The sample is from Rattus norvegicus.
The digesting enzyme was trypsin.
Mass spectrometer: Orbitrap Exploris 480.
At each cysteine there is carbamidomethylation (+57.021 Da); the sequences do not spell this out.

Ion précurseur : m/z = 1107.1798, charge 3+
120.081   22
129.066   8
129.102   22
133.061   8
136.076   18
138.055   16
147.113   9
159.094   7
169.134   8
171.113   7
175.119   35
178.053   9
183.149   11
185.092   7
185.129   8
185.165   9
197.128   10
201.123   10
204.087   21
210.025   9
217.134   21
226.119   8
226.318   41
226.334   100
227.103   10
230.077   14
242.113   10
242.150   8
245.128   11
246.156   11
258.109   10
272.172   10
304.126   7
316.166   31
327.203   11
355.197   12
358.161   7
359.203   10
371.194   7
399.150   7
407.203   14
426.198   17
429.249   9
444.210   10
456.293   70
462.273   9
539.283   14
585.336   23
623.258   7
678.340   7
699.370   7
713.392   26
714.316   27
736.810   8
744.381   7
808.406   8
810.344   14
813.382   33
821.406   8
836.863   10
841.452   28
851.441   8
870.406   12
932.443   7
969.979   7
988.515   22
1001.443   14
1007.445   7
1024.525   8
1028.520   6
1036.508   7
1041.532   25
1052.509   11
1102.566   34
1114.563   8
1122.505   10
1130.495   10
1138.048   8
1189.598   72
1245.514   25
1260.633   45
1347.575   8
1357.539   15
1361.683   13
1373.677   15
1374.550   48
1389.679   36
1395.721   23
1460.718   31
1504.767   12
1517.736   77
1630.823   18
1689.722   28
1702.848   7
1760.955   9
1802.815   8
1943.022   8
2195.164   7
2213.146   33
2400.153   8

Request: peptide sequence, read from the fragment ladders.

From precursor m/z 1107.1798 and charge 3+, the neutral mass comes to 3318.518 Da.

The y series is read from the C-terminus and starts from water plus a proton (19.018):
y1 175.119: +156.101 = R
y2 246.156: +71.037 = A
y4 456.293: +210.137 = a gap that could be L/I + P
y5 585.336: +129.043 = E
y6 713.392: +128.056 = Q
y7 841.452: +128.060 = Q
y8 988.515: +147.063 = F
y9 1102.566: +114.051 = N
y10 1189.598: +87.032 = S
y11 1260.633: +71.035 = A
y12 1389.679: +129.046 = E
y13 1460.718: +71.039 = A
y14 1517.736: +57.018 = G
y15 1630.823: +113.087 = L/I
The gap from the last y ion to the whole peptide (MH+) is 1688.70, which corresponds to an unread stretch

The b ions, taken from the N-terminus, build up from a proton (1.007):
b 714.316: +713.309 = an unread stretch
b 813.382: +99.066 = V
b 870.406: +57.024 = G
b 1001.443: +131.037 = M
b 1130.495: +129.052 = E
b 1245.514: +115.019 = D
b 1374.550: +129.036 = E
b 1689.722: +315.172 = an unread stretch
b 1802.815: +113.093 = L/I

These singly charged ions give only part of the sequence: (713.309 Da)VGMEDE(315.172 Da)LGAEASNFQQE(210.137 Da)AR. Each L may be isoleucine.

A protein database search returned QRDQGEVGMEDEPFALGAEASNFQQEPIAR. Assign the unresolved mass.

- QRDQGE: calculated 713.309, observed 713.309
- PFA: calculated 315.158, observed 315.172
- PI: calculated 210.137, observed 210.137
Peptide mass: 3318.521 Da (calculated).

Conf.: near certain, 99%
Peak assignments: y14 1517.74; y10 1189.60; y4 456.29; b12 1374.55; y11 1260.63; y12 1389.68; y1 175.12; y9 1102.57; b7 813.38; y13 1460.72; internal-PFA 316.17; b15 1689.72; y7 841.45; b6 714.32; y6 713.39; b11 1245.51; y5 585.34; y8 988.52; imm. F 120.08; internal-PF-CO 217.13; y15 1630.82; b12-NH3 1357.54; b7(2+) 407.20; b9 1001.44; b8 870.41; y2 246.16; internal-PF 245.13; internal-EP 227.10; internal-QE 258.11; b10 1130.50; internal-PFAL 429.25; b16 1802.82; internal-GA 129.07; internal-AL 185.13; internal-ALG 242.15; y16(2+) 851.44; internal-LG 171.11; internal-LGAE 371.19; b11(2+) 623.26